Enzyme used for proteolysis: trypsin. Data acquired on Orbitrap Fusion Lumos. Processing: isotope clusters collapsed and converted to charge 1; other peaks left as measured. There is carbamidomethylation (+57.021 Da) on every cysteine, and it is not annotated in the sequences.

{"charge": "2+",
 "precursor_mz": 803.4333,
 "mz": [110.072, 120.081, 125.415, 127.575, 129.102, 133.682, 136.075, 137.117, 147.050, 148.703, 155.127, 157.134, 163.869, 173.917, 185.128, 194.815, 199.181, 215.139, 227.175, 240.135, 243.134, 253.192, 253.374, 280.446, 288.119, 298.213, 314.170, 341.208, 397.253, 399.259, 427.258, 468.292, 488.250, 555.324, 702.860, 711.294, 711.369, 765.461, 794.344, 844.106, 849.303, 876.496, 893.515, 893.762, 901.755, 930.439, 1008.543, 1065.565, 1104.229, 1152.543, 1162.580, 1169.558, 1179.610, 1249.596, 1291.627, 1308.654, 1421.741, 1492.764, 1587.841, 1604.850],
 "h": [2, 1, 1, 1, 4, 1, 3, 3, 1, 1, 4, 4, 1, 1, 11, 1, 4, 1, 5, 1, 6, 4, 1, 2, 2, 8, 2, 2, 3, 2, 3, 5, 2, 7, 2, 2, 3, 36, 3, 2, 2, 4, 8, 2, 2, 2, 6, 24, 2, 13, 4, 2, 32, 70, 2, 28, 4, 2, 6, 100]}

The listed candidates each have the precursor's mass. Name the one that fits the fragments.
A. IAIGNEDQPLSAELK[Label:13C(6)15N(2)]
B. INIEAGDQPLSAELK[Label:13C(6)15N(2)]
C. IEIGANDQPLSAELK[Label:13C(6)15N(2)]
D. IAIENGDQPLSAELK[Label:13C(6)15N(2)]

Which one? D, IAIENGDQPLSAELK[Label:13C(6)15N(2)]. b and y ion matches: 13 for A, 9 for B, 9 for C and 16 for D.

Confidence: 0.99
Assignments: 765.461 y7, 1179.610 y11, 1308.654 y12, 1065.565 y10, 185.128 b2, 893.515 y8, 298.213 b3, 555.324 y5, 243.134 IE internal, 1008.543 y9, 468.292 y4, 1421.741 y13, 157.134 a2, 155.127 y1, 876.496 y8-NH3, 1162.580 y11-NH3, 137.117 y1-H2O, 711.369 y13^2+, 397.253 y3, 427.258 b4, 1291.627 y12-NH3, 1492.764 y14, 314.170 AIE internal, 288.119 SAE internal, 702.860 y13-NH3^2+, 399.259 a4, 215.139 IE-CO internal